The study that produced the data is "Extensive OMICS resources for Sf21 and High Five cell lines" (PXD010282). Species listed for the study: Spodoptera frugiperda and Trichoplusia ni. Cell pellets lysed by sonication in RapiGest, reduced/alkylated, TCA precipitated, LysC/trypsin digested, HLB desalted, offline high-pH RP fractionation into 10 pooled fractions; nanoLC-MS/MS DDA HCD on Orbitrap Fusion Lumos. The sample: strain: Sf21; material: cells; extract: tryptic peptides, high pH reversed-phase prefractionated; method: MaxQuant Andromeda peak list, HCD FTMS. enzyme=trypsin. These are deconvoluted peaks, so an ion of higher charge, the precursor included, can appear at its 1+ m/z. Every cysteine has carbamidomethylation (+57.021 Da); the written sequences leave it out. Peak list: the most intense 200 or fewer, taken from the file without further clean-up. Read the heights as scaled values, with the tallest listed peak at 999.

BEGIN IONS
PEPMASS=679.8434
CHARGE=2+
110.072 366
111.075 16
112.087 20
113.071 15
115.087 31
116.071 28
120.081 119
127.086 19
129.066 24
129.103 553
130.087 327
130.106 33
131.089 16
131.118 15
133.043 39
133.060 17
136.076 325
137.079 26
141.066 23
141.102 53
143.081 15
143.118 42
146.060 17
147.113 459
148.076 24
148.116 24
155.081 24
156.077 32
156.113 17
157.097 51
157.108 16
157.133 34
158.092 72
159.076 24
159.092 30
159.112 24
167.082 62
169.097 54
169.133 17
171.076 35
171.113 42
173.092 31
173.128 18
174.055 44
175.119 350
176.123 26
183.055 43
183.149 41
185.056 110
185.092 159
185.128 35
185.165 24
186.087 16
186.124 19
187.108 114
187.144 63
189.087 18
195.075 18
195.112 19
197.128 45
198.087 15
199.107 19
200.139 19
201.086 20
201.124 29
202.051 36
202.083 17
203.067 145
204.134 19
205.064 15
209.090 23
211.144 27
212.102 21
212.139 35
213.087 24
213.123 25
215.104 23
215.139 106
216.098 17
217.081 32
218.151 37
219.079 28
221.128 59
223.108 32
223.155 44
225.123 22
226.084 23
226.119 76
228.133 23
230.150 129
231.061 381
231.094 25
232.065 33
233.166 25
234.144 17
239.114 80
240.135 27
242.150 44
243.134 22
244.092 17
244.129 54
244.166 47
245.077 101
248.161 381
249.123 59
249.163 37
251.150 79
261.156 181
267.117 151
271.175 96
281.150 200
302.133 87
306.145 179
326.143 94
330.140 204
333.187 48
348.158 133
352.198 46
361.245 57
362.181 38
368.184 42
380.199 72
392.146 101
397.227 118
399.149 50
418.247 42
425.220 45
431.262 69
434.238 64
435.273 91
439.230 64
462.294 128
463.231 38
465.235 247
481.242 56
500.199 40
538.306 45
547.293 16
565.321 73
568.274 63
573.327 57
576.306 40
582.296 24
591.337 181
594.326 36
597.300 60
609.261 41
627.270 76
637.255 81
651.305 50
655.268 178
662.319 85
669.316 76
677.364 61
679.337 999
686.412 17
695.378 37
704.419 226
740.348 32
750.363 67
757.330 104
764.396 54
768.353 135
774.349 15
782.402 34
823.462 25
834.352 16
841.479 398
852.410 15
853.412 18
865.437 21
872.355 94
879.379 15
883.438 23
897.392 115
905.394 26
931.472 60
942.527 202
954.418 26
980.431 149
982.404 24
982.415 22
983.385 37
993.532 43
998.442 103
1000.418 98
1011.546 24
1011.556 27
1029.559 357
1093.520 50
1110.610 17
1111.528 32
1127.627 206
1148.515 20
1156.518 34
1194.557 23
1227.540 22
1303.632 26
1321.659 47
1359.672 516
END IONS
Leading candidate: N[Deamidated]DVSTHIETLTK
How sure: 99%
Modifications: deamidation on N1
Theoretical neutral mass: 1357.6725 Da
Backbone bonds with an ion: 10 of 11
Observed mass: 1357.672 Da
Residues whose order the peaks leave open: N1-D2
Peak identities: y1 = 147.113 | y2 = 248.161 | y3 = 361.245 | y4 = 462.294 | y5 = 591.337 | y6 = 704.419 | y7 = 841.479 | y8 = 942.527 | y9 = 1029.559 | b2 = 231.061 | b6 = 655.268 | b7 = 768.353 | b8 = 897.392 | b9 = 998.442 | b10 = 1111.528 | y1-H2O = 129.103 | y1-NH3 = 130.087 | y2-H2O = 230.150 | y5-H2O = 573.327 | y6-H2O = 686.412 | y7-H2O = 823.462 | y9-H2O = 1011.546 | y10-H2O = 1110.610 | b4-H2O = 399.149 | b5-H2O = 500.199 | b6-H2O = 637.255 | b8-H2O = 879.379 | b9-H2O = 980.431 | b10-H2O = 1093.520 | b11-H2O = 1194.557 | a2 = 203.067 | a3 = 302.133 | a6 = 627.270 | internal THI = 352.198 | internal STHI = 439.230 | internal THIE = 481.242 | immonium H = 110.072 | immonium H M+1 = 111.075 | y1-H2O M+1 = 130.106 | y1-NH3 M+1 = 131.089 | y1 M+1 = 148.116 | b2 M+1 = 232.065 | y2 M+1 = 249.163